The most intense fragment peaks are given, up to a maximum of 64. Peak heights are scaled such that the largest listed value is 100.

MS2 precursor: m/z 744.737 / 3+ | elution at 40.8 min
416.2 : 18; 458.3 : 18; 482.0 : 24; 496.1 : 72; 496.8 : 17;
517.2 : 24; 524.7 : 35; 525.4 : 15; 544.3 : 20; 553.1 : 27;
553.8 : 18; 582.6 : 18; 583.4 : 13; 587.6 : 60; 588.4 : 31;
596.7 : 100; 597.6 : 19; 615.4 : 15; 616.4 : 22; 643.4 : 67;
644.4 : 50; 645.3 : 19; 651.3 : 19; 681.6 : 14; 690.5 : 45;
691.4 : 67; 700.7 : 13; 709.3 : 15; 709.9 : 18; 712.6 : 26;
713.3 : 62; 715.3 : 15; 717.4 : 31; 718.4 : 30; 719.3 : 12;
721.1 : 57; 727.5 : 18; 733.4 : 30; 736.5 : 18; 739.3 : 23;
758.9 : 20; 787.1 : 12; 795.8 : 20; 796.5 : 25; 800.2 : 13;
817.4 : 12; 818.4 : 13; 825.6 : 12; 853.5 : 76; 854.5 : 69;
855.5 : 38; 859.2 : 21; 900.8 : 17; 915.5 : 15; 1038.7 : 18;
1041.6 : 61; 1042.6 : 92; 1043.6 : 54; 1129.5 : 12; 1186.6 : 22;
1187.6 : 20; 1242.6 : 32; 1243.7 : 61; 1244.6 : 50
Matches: {"[+229.1629]-GEQVPLHGGSPQVTVTGPSR": "almost certain"}
Formula: C93[13C]4H159N28[15N]O31 | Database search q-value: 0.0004 | Measured neutral mass: 2231.189 Da
Fragment annotation: y4 or b2 416.2, y5 517.2, b3 544.3, b9^2+ 553.1, b10^2+ 596.7, a4 615.4, y6 616.4, b4 643.4, y14^2+ 690.5, y7 717.4, b13^2+ 758.9, b6 853.5, y10 1041.6, y13 1242.6

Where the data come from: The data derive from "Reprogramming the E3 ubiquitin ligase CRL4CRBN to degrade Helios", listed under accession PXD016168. Sample organism: Homo sapiens. Recorded for this sample: run type: fraction series; strain: Jurkat; material: cells; health: T-cell acute lymphoblastic leukemia cell line; time: 4 hours; tmt channels: vehicle (DMSO) x3, ALV1 1 µM, ALV2 1 µM; fraction: 4. The proteins underwent trypsin digestion. Instrument used: Orbitrap Fusion Lumos. Fragmentation used: CID. Low-resolution MS/MS; allow 0.5 m/z on fragment masses.